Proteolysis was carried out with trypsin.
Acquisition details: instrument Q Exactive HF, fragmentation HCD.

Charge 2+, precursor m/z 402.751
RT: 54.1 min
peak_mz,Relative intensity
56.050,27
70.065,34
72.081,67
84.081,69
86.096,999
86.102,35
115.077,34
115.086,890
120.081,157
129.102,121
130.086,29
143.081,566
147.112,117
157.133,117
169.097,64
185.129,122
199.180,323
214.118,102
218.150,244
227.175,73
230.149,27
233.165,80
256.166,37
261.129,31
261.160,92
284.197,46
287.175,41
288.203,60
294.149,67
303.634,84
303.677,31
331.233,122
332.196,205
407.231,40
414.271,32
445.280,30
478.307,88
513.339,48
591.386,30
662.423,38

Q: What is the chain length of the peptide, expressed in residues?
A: It contains 8 residues.

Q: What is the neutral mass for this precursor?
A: Neutral mass: 803.487 Da; formula: (m/z − 1.00728) × 2.

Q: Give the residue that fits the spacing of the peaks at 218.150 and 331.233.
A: Difference 113.083, in line with leucine or isoleucine (L/I) (residue mass 113.084).

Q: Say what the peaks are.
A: [(147.11, "y1"), (218.15, "y2"), (331.23, "y3"), (591.39, "y5"), (662.42, "y6"), (143.08, "b2"), (214.12, "b3"), (129.10, "y1-H2O"), (130.09, "y1-NH3"), (115.09, "a2"), (157.13, "int. AL-CO"), (185.13, "int. AL"), (233.17, "int. LF-CO"), (256.17, "int. AAL"), (261.16, "int. LF"), (332.20, "int. ALF"), (445.28, "int. ALFI"), (84.08, "Imm-K-NH3"), (86.10, "Imm-L/I"), (120.08, "Imm-F")]

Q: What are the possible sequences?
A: AAALFIAK
Match confidence: near certain
Alternative assignments: none

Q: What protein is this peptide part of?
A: Tubulin polyglutamylase complex subunit 1 (TPGS1, Q6ZTW0, Homo sapiens), residues 278 to 285.